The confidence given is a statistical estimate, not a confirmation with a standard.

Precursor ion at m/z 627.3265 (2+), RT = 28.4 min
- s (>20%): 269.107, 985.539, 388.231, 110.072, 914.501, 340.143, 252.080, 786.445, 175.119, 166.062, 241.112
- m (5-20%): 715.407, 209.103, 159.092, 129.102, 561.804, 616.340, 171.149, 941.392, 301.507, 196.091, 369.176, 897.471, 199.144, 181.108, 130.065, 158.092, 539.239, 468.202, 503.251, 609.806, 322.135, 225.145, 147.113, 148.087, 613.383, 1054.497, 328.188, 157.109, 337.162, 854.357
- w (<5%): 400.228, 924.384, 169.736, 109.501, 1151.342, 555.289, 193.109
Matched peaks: Imm-H (110.07), y1-H2O (157.11), y1-NH3 (158.09), y1 (175.12), int. HA-CO (181.11), int. HA (209.10), a2 (241.11), b2 (269.11), b3-H2O (322.14), int. VID (328.19), int. HAQ (337.16), b3 (340.14), y4 (388.23), b4 (468.20), y5 (503.25), b5 (539.24), y11++ (561.80), y6 (616.34), y7 (715.41), y8 (786.45), y9-NH3 (897.47), y9 (914.50), y10 (985.54)
Top hit: MHAQAVIDAAAR
Match probability: 99%
PTMs: none | Elemental formula: C52H88N18O16S | Calculated mass: 1252.6346 Da | Precursor mass error: +3.0 ppm | Matched intensity: 71% | Bonds covered: 9 of 11 | From protein: IclR family transcriptional regulator NdgR (ndgR, A0ABY6IFK5) | Protein's organism: Streptomyces peucetius

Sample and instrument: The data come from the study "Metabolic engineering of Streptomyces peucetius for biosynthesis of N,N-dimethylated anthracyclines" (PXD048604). Biological source: Streptomyces peucetius subsp. caesius. The protein sample was treated with trypsin for digestion. The spectra come from Q Exactive HF, and fragmentation was by HCD.